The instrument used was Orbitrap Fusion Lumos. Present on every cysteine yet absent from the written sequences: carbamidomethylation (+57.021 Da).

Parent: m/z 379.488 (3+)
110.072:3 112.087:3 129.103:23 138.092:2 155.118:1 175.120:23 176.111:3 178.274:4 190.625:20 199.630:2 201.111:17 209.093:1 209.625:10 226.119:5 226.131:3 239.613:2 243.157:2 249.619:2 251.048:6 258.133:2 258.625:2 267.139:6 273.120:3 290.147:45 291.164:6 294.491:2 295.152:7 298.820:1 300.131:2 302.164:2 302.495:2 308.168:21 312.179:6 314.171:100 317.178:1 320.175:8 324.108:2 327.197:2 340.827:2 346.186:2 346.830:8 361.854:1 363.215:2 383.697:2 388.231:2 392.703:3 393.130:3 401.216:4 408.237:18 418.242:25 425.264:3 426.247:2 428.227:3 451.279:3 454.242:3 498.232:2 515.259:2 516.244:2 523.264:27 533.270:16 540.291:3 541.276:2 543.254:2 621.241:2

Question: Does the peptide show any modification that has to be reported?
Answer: Yes - phosphorylation on S1 and phosphorylation on S3.

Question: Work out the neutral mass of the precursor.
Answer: Neutral mass = 3 × (m/z − 1.00728) = 1135.442 Da.

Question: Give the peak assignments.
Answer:
175.120	y1 +R
290.147	y2 +D
418.242	y3 +K
209.625	y3^2+
533.270	y4 +D
267.139	y4^2+
324.108	b2 +S[Phospho]R
273.120	y2-NH3
401.216	y3-NH3
201.111	y3-NH3^2+
515.259	y4-H2O
516.244	y4-NH3
258.133	y4-H2O^2+
258.625	y4-NH3^2+
226.131	b2-H3PO4
393.130	b3-H3PO4
621.241	b5-H3PO4
346.830	precursor-H3PO4^3+
112.087	immonium R-NH3

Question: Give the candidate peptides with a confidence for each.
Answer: S[Phospho]RS[Phospho]IDKDR
ID confidence: 99%

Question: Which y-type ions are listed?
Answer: y1, y2, y3 and y4.

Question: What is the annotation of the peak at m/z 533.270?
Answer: m/z 533.270 = y4; the last 4 residues (DKDR), charge 1+.